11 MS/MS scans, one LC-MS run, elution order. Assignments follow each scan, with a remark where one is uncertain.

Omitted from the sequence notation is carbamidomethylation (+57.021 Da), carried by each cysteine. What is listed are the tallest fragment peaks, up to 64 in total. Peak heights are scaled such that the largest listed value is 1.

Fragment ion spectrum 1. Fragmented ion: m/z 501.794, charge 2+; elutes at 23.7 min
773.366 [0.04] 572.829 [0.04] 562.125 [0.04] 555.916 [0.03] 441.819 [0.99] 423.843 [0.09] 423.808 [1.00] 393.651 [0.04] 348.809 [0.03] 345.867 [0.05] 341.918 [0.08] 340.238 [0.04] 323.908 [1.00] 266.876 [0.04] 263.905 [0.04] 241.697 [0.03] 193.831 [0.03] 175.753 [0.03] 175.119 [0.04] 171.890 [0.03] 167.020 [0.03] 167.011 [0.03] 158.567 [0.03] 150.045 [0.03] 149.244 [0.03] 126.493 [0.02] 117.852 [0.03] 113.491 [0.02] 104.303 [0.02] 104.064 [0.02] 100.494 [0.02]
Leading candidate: no reliable match

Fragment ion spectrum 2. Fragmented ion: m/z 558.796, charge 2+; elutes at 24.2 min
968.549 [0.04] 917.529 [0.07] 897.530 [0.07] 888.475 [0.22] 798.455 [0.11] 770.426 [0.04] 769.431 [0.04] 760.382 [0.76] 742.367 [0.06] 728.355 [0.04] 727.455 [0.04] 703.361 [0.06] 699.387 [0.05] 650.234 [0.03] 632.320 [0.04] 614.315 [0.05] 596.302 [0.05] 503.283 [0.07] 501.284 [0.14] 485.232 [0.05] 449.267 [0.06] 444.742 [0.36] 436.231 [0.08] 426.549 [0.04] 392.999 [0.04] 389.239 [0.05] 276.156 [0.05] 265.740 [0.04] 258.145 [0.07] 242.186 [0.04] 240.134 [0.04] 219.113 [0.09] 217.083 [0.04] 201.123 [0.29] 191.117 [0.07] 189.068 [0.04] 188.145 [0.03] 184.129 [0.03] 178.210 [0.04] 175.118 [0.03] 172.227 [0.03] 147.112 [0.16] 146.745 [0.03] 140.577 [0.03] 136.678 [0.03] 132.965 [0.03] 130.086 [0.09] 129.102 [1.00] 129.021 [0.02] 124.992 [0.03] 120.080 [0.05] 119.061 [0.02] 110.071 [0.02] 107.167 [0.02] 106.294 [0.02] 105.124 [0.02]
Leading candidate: unidentified

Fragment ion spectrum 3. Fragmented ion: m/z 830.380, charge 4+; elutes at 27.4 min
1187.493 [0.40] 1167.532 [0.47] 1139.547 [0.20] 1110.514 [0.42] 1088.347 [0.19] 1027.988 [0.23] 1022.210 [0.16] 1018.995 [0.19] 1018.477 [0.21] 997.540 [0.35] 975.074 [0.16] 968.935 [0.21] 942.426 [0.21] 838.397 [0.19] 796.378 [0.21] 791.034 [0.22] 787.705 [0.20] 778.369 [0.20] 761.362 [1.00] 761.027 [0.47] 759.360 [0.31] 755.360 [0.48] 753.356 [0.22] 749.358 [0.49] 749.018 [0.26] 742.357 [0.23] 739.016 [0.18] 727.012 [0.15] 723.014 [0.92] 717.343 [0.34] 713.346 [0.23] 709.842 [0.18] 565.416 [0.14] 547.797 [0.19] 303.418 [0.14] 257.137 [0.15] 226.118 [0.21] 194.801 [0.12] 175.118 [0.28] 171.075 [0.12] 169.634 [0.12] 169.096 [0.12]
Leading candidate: no confident match

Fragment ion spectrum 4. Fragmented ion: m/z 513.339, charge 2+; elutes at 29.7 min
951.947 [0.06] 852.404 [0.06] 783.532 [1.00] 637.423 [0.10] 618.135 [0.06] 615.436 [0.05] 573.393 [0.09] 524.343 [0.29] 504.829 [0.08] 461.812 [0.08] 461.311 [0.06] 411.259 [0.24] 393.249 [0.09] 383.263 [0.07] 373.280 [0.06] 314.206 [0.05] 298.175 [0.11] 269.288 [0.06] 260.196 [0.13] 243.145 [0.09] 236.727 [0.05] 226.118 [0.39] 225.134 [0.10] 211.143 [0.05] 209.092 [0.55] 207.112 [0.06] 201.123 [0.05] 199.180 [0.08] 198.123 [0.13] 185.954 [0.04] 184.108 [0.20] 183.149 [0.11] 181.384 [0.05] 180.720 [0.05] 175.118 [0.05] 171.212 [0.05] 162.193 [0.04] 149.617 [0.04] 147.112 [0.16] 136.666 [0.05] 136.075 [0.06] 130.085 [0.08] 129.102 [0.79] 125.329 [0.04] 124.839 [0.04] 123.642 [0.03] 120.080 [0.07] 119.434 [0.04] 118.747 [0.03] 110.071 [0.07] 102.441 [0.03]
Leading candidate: NKPISLIIK 85%; other 15%
Modifications: none
Identified fragments:
mz,ion
129.102,y(1)-H2O
130.085,y(1)-NH3
147.112,y(1)
225.134,b(2)-H2O
226.118,b(2)-NH3
243.145,b(2)
260.196,y(2)
298.175,internal PIS
314.206,internal ISL
373.280,y(3)
383.263,y(7)-H2O 2+
411.259,internal PISL
504.829,precursor-NH3 2+
524.343,internal PISLI
573.393,y(5)
637.423,internal PISLII
783.532,y(7)

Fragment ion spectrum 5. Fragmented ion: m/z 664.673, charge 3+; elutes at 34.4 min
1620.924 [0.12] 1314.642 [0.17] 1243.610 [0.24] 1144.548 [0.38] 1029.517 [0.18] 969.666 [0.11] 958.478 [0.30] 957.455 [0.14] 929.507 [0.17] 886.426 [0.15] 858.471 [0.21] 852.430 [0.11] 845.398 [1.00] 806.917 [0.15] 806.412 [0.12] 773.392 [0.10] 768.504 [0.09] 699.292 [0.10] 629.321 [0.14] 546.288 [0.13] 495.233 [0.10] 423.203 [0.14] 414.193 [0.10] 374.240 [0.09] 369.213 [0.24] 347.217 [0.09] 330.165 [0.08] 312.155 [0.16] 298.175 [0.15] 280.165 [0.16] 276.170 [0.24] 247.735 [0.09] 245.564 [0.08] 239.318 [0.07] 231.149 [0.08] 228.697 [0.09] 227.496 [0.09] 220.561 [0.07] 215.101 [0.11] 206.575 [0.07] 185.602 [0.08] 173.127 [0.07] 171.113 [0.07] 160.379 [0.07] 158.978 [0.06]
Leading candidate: no peptide assigned

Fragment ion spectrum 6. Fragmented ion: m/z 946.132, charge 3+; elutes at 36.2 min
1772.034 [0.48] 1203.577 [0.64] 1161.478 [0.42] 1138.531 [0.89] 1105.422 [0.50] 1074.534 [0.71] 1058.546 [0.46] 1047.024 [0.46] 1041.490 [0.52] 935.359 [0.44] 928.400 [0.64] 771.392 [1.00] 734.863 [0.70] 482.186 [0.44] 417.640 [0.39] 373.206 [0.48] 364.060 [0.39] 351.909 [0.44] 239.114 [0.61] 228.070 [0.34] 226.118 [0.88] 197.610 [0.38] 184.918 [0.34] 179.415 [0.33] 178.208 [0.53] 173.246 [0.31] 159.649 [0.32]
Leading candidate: unassigned

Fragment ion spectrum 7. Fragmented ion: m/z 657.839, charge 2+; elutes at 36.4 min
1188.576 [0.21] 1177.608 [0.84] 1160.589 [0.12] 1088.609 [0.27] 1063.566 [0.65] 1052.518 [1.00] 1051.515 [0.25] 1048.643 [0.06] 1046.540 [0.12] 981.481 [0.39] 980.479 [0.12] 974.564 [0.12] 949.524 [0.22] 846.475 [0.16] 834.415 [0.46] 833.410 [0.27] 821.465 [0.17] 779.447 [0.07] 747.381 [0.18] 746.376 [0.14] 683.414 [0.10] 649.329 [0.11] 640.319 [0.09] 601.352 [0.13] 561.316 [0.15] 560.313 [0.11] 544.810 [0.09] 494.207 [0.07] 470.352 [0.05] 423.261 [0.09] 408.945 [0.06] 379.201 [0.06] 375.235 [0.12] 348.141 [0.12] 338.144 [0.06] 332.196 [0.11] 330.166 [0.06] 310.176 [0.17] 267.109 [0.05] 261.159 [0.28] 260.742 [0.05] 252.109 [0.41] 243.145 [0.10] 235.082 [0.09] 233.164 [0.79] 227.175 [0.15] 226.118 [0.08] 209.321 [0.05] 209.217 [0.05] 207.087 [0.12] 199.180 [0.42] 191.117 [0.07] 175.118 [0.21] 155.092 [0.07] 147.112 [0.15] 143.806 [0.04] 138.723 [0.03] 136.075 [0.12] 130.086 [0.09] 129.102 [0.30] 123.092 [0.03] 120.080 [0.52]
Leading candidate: HNNGAFLWSLR 98%
Modifications: none
Identified fragments:
mz,ion
120.080,immonium F
175.118,y(1)
235.082,b(2)-NH3
252.109,b(2)
332.196,internal AFL
348.141,b(3)-H2O
375.235,y(3)
494.207,b(5)
561.316,y(4)
649.329,precursor-NH3 2+
821.465,y(6)
949.524,y(8)
1046.540,y(9)-NH3
1063.566,y(9)
1160.589,y(10)-NH3
1177.608,y(10)

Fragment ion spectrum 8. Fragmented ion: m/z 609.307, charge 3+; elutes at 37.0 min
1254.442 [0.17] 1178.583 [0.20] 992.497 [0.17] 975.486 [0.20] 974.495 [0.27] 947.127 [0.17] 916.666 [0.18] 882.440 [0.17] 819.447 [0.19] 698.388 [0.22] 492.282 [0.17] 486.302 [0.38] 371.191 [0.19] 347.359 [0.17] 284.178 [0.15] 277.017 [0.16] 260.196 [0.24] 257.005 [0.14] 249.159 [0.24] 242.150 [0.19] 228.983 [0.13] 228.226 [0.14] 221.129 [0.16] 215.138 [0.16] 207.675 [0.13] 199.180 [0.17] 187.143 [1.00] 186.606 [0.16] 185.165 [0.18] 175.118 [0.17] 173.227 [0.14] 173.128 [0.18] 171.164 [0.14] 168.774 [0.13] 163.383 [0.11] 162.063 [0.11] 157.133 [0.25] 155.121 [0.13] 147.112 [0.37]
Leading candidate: no peptide assigned

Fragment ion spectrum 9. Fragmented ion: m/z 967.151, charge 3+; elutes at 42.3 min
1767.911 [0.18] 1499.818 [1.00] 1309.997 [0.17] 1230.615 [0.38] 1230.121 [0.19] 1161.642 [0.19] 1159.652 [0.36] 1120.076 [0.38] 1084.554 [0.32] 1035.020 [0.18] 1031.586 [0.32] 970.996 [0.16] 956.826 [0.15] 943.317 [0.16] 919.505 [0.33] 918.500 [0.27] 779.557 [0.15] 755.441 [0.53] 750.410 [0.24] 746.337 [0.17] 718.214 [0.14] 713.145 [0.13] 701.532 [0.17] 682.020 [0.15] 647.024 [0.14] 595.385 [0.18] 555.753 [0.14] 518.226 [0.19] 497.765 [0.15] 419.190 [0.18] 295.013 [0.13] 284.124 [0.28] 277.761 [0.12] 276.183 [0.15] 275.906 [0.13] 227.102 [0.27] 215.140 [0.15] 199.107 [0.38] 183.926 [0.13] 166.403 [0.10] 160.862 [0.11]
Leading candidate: unknown

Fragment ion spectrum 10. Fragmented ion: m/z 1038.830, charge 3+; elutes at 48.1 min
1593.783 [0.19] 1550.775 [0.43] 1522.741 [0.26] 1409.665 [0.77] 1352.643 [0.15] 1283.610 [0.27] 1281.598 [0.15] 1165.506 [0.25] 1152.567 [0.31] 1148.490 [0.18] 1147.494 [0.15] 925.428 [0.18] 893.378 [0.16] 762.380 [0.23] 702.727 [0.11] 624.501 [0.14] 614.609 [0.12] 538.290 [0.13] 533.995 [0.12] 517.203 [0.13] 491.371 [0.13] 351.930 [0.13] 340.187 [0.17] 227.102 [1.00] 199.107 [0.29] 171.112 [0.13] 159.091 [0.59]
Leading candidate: not identified

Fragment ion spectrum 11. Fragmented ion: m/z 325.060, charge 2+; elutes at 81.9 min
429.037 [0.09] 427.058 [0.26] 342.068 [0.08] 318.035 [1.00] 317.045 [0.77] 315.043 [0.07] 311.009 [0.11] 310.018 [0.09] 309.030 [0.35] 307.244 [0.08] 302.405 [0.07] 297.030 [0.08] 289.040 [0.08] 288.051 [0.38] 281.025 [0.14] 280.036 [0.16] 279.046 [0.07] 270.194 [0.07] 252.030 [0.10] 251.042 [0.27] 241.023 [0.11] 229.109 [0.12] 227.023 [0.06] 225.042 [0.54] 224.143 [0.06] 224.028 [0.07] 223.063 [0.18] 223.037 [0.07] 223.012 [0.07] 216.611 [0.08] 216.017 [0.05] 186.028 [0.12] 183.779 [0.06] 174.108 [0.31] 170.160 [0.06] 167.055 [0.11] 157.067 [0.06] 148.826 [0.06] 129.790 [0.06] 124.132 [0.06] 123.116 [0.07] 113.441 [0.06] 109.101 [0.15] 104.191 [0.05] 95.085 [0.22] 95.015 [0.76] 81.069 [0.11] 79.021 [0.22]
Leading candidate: unknown

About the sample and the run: organism=Flavobacterium johnsoniae UW101. Digest: trypsin. Acquisition was done on Orbitrap Fusion Lumos.